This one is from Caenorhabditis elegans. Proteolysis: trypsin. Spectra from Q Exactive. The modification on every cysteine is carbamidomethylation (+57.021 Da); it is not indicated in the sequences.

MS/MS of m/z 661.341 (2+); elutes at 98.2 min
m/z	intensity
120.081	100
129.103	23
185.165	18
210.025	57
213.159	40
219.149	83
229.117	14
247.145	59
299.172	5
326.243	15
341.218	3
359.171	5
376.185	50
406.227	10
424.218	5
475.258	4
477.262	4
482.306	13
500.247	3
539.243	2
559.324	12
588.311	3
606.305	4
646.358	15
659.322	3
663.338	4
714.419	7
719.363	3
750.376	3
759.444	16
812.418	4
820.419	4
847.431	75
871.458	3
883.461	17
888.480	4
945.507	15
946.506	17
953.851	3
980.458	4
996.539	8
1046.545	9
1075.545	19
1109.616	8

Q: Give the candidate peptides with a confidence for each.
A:
1. FVEVPSWATSAK [99%]

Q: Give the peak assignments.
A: y4 (406.227) | y5 (477.262) | y6 (663.338) | y7 (750.376) | y8 (847.431) | y8²⁺ (424.218) | y9 (946.506) | y10 (1075.545) | b2 (247.145) | b3 (376.185) | b4 (475.258) | y1-H2O (129.103) | a2 (219.149) | internal VE (229.117) | internal WAT (359.171) | immonium F (120.081)